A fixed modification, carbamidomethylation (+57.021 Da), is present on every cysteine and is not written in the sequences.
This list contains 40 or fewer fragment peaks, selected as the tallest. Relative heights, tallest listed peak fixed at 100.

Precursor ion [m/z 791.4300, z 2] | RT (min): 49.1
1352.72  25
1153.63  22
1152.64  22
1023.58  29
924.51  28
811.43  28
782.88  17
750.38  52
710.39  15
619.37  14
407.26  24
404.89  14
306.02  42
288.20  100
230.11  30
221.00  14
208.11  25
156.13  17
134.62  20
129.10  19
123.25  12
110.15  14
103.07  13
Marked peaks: 288.20: y2, 710.39: y6, 811.43: y7, 924.51: y8, 1023.58: y9, 1152.64: y10, 1352.72: y12, 230.11: b2
Possible sequences:
* TQSIEVLTLHGDIR: 99%
PTMs: none
Elemental formula: C68H116N20O23
Calculated monoisotopic mass: 1580.8522 Da
Error: -4.3 ppm
Matched intensity: 46%
Organism: Homo sapiens
Order taken from the database: T1-Q2, S3-I4, L9-D12, I13-R14

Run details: The material is from Homo sapiens. The sample: run type: fraction series; material: kidney cortex biopsy, pooled; fraction: gel slice 01. Proteins were cut into peptides with trypsin. For these measurements the instrument was Q Exactive HF.